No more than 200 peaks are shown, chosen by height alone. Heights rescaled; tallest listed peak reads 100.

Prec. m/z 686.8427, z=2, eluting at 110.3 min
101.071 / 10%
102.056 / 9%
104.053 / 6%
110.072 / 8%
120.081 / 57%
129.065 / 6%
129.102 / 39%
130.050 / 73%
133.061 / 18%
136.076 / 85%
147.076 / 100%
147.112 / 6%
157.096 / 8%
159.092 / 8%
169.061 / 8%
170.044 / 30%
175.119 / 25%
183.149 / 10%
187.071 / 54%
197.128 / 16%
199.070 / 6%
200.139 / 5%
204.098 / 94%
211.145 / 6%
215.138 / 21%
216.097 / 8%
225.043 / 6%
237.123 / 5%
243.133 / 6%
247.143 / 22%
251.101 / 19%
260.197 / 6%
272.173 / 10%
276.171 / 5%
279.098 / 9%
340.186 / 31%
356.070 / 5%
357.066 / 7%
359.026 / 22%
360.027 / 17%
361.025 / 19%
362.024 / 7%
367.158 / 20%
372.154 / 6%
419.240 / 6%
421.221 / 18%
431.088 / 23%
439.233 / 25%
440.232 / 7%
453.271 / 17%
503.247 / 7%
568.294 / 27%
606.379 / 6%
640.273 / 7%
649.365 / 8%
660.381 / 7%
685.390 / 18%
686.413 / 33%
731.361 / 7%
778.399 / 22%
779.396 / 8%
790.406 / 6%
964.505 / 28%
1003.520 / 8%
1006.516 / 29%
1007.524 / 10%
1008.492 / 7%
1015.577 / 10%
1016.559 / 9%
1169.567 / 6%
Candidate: KFYPLEIDYGQ, very strong, 99%
Modifications: none
Monoisotopic mass: 1371.6711 Da
Share of listed intensity explained: 59%
Bonds covered: 7 of 10
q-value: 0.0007
Taxon: Homo sapiens
Residues whose order the peaks leave open: K1-F2, P4-L5, I7-D8
Matched peaks: 101.07 (imm(Q)) | 102.06 (imm(E)) | 120.08 (imm(F)) | 129.07 (y1-H2O) | 130.05 (y1-NH3) | 136.08 (imm(Y)) | 147.08 (y1) | 187.07 (y2-NH3) | 204.10 (y2) | 215.14 (internal LE-CO) | 243.13 (internal LE) | 251.10 (internal DY-CO) | 276.17 (b2) | 279.10 (internal DY) | 340.19 (internal PLE) | 367.16 (y3) | 421.22 (b3-H2O) | 439.23 (b3) | 440.23 (b3+i) | 503.25 (internal YPLE) | 568.29 (internal PLEID) | 649.37 (b5) | 731.36 (internal PLEIDY) | 778.40 (b6) | 779.40 (b6+i) | 1006.52 (b8) | 1007.52 (b8+i) | 1169.57 (b9)

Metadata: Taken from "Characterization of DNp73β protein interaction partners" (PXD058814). Sample source (organism): Homo sapiens. Cleavage enzyme: trypsin. Instrument: Q Exactive HF; fragmentation: HCD.